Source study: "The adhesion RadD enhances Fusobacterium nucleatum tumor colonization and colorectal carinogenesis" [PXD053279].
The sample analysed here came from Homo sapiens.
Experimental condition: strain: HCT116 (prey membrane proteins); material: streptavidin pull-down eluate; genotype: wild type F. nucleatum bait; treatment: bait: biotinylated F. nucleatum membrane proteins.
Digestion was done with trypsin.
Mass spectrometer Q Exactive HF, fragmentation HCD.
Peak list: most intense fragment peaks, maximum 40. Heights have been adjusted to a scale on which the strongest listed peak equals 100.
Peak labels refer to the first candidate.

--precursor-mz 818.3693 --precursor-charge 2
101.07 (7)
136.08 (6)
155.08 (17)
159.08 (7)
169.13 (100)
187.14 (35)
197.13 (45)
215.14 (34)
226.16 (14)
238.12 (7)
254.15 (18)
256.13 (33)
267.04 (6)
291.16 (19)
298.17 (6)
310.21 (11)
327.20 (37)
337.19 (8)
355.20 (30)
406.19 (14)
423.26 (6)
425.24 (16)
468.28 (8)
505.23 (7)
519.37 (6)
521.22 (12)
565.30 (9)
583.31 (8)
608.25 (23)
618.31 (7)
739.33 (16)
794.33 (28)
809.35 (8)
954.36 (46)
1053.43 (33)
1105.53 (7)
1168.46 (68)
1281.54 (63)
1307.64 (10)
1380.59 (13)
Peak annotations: [(291.16, "y3"), (406.19, "y4"), (521.22, "y5"), (608.25, "y6"), (794.33, "y7"), (954.36, "y8"), (1053.43, "y9"), (1168.46, "y10"), (1281.54, "y11"), (739.33, "y13²⁺"), (159.08, "b2"), (256.13, "b3"), (355.20, "b4"), (468.28, "b5"), (583.31, "b6"), (238.12, "b3-H2O"), (337.19, "b4-H2O"), (565.30, "b6-H2O"), (327.20, "a4"), (809.35, "parent-H2O²⁺"), (155.08, "internal GP"), (169.13, "internal PV-CO"), (197.13, "internal PV"), (254.15, "internal GPV"), (310.21, "internal PVL"), (425.24, "internal PVLD")]
Matches:
1. TGPVLDVC(+57.02)WSDDGSK [99%]
Calculated monoisotopic mass: 1634.7246 Da
Bond coverage: 11 of 14
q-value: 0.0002
Observed mass: 1634.724 Da
Cleavage: one end was not made by the enzyme
Residues whose order the peaks leave open: T1-G2, G13-K15